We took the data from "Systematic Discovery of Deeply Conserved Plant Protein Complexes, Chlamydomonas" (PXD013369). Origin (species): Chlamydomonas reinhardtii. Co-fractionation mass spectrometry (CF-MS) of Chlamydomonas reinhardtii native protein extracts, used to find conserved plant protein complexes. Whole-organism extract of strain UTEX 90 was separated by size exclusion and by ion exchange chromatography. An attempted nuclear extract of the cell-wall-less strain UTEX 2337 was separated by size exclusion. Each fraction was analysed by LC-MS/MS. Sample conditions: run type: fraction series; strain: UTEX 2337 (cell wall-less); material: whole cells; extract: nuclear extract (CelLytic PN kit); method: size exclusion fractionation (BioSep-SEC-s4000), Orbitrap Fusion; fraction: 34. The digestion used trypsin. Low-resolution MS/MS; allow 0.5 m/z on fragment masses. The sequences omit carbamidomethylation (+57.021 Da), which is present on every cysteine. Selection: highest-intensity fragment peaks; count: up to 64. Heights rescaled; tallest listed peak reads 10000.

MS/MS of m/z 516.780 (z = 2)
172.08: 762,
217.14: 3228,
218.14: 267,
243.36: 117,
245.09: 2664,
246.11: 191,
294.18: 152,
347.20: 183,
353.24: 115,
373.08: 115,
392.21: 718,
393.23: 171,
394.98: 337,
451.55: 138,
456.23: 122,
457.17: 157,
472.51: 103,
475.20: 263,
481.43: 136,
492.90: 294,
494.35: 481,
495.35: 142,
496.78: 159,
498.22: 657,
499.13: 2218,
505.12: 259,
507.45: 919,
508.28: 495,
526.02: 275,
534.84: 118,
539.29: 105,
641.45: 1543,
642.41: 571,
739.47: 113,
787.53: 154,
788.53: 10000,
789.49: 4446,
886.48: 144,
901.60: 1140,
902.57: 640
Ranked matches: {"MLFFSLFK": "very strong, 99%"}
Theoretical neutral mass: 1031.5514 Da; Intensity explained: 76%; Protein match: Sm-like protein LSM2 (CHLRE_10g441950v5, A8IIA2); Position in protein: 1-8; Protein's organism: Chlamydomonas reinhardtii; Precursor neutral mass: 1031.545 Da; Order not shown by the fragments: S5-L6
Explained peaks:
172.08: 762 = n/a,
217.14: 3228 = a2,
218.14: 267 = n/a,
243.36: 117 = n/a,
245.09: 2664 = b2,
246.11: 191 = n/a,
294.18: 152 = n/a,
347.20: 183 = n/a,
353.24: 115 = n/a,
373.08: 115 = n/a,
392.21: 718 = b3,
393.23: 171 = b3 isotope,
394.98: 337 = y6^2,
451.55: 138 = n/a,
456.23: 122 = n/a,
457.17: 157 = n/a,
472.51: 103 = n/a,
475.20: 263 = n/a,
481.43: 136 = n/a,
492.90: 294 = n/a,
494.35: 481 = y4,
495.35: 142 = y4 isotope,
496.78: 159 = n/a,
498.22: 657 = n/a,
499.13: 2218 = n/a,
505.12: 259 = n/a,
507.45: 919 = n/a,
508.28: 495 = n/a,
526.02: 275 = n/a,
534.84: 118 = n/a,
539.29: 105 = b4,
641.45: 1543 = y5,
642.41: 571 = y5 isotope,
739.47: 113 = b6,
787.53: 154 = n/a,
788.53: 10000 = y6,
789.49: 4446 = y6 isotope,
886.48: 144 = b7,
901.60: 1140 = y7,
902.57: 640 = y7 isotope